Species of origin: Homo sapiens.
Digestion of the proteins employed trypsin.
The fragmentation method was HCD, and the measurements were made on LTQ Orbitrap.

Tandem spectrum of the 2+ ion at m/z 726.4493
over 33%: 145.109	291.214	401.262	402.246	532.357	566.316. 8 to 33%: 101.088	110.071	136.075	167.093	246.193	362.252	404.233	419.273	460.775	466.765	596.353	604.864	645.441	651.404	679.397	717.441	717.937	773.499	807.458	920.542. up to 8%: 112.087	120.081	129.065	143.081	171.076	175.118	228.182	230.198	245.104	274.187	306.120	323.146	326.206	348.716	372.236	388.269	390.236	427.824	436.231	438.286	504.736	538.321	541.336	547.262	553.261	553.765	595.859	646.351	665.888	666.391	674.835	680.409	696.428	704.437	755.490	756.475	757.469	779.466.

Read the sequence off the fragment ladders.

Charge 2+ and m/z 726.4493 put the neutral mass of the precursor at 1450.884 Da.

y ions in order from the C-terminus, measured from water plus a proton (19.018):
y1 291.214: +272.196 = K(+144.10)
y2 419.273: +128.059 = Q
y3 532.357: +113.084 = L/I
y4 645.441: +113.084 = L/I
y5 773.499: +128.058 = Q
MH+ minus the last y ion: 678.39 = unidentified residues

Reading from the N-terminal end, the b series starts at a proton (1.007):
b2 372.236: +371.229 = perhaps A + R, or L/I + N, or Q + V, after taking off the terminal +144.10 (order unknown)
b3 566.316: +194.080 = H(+57.02)
b4 679.397: +113.081 = L/I
b5 807.458: +128.061 = Q
b6 920.542: +113.084 = L/I
From the end of the b ladder to the whole peptide (MH+, less water): 513.34 = unidentified residues

What the steps support is <371.229>H(cam)LQLLQK(itraq4); they leave the rest open. L = Leu or Ile.

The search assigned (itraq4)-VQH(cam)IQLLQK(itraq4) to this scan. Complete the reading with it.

(itraq4)-VQ accounts for the 371.229 gap (calc. 371.229).
Total: 1450.886 Da calculated, 1450.884 Da from the precursor.

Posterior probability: 0.90
Identified fragments:
m/z 291.214: y1
m/z 419.273: y2
m/z 532.357: y3
m/z 645.441: y4
m/z 773.499: y5
m/z 604.864: y8++
m/z 372.236: b2
m/z 566.316: b3
m/z 679.397: b4
m/z 807.458: b5
m/z 404.233: b5++
m/z 920.542: b6
m/z 460.775: b6++
m/z 274.187: y1-NH3
m/z 401.262: y2-H2O
m/z 402.246: y2-NH3
m/z 756.475: y5-NH3
m/z 596.353: y8-NH3++
m/z 538.321: a3
m/z 651.404: a4
m/z 779.466: a5
m/z 717.441: precursor-H2O++
m/z 717.937: precursor-NH3++
m/z 323.146: int(QH(cam))
m/z 436.231: int(QH(cam)I)
m/z 110.071: immonium H
m/z 145.109: tag ion